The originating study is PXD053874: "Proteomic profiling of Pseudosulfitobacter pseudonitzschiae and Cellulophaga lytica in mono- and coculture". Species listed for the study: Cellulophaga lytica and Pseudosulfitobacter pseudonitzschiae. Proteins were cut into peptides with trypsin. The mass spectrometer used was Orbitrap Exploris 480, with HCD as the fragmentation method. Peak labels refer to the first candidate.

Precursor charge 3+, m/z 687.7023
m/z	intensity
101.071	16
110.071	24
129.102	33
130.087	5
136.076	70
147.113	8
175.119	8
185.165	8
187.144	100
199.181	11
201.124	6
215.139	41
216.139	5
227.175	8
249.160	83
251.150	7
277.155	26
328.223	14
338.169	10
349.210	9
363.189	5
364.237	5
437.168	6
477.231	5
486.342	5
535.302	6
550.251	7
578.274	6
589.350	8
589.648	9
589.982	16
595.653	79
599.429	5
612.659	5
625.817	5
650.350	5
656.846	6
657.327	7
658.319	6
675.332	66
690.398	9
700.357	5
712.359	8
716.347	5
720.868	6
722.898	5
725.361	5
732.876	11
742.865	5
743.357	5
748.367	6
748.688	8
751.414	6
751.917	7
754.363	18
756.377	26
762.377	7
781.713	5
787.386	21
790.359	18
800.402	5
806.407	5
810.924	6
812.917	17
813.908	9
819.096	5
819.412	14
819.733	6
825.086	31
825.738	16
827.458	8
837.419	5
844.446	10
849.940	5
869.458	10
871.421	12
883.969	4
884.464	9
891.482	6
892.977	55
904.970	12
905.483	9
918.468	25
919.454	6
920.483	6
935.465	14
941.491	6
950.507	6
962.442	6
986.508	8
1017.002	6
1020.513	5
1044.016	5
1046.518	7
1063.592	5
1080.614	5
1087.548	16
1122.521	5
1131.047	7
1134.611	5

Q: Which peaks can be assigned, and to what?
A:
- imm Q, 101.071
- imm H, 110.071
- imm Y, 136.076
- y1, 175.119
- a2, 249.160
- b2, 277.155
- y4, 486.342
- y16+++, 595.653
- y5, 599.429
- y12++, 722.898
- y13++, 751.414
- y13++ isotope, 751.917
- b7, 754.363
- y15++, 844.446
- y16-H2O++, 883.969
- y16-NH3++, 884.464
- y16++, 892.977
- b17-NH3++, 935.465
- y9-NH3, 1063.592
- y9, 1080.614

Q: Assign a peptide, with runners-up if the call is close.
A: YIPGEGHNLQEHSIVLVR, almost certain